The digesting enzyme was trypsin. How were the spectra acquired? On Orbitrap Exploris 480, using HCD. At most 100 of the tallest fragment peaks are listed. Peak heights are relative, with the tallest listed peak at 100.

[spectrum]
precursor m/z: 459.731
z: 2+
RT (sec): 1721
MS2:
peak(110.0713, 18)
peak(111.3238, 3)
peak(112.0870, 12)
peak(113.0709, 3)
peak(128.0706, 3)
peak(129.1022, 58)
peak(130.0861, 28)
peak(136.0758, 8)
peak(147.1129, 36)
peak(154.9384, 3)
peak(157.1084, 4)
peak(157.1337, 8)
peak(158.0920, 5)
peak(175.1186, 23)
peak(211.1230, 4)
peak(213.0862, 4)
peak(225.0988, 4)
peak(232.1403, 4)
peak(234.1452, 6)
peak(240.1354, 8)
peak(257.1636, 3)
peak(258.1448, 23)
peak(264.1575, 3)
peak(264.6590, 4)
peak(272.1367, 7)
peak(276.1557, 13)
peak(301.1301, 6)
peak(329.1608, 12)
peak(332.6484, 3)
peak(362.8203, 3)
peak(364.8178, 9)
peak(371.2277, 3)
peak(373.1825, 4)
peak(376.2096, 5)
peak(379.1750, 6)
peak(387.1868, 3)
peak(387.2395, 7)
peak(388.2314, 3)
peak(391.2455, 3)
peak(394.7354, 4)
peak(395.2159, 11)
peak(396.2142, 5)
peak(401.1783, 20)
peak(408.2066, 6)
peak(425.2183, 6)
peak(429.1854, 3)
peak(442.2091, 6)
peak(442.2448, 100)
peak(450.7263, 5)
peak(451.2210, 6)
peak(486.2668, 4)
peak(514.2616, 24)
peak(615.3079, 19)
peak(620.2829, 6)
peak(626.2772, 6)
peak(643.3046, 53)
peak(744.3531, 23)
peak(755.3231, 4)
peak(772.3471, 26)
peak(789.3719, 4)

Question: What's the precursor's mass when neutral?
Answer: A neutral mass of 917.447 Da follows from (m/z − 1.00728) × 2.

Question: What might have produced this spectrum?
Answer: RDELEEK
Confidence in the match: 98%

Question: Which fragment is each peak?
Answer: 147.1129 (y1) | 276.1557 (y2) | 272.1367 (b2) | 401.1783 (b3) | 514.2616 (b4) | 643.3046 (b5) | 772.3471 (b6) | 129.1022 (y1-H2O) | 130.0861 (y1-NH3) | 258.1448 (y2-H2O) | 387.1868 (y3-H2O) | 626.2772 (b5-NH3) | 755.3231 (b6-NH3) | 373.1825 (a3) | 486.2668 (a4) | 615.3079 (a5) | 744.3531 (a6) | 450.7263 (parent-H2O++) | 451.2210 (parent-NH3++) | 112.0870 (imm. R-NH3)

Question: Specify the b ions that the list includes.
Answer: b2, b3, b4, b5 and b6.

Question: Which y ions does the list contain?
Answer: y1 and y2.

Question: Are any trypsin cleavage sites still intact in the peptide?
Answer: 1 missed, following R1.

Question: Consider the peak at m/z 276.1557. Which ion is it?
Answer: Peak m/z 276.1557 -> y2: the last 2 residues (EK), charge 1+.